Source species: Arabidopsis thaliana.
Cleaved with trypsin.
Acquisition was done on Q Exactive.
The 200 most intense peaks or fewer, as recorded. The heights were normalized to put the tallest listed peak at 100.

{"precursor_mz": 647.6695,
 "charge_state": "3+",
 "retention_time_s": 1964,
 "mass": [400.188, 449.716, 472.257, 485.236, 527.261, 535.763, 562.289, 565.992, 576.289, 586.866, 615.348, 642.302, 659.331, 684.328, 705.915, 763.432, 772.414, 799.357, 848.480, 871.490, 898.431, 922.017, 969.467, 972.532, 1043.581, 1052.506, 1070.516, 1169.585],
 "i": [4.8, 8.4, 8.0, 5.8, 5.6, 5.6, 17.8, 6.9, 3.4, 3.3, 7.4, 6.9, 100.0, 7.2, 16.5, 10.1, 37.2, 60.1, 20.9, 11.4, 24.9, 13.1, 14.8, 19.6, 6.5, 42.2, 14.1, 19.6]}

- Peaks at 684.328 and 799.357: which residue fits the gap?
  The gap is 115.029, which matches aspartate (D), residue mass 115.027.

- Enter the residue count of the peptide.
  17 residues long.

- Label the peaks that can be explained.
  - 400.188: b7²⁺
- 449.716: b8²⁺
- 472.257: b4
- 485.236: b9²⁺
- 535.763: b10²⁺
- 562.289: y4
- 576.289: b11-H2O²⁺
- 642.302: y5-NH3
- 659.331: y5
- 684.328: b6
- 772.414: y6
- 799.357: b7
- 871.490: y7
- 898.431: b8
- 969.467: b9
- 972.532: y8
- 1043.581: y9
- 1052.506: b10-H2O
- 1070.516: b10
- 1169.585: b11

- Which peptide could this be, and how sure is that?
  DRVTPDDVATVIPNC[+57.0215]LR
How sure: high, 99%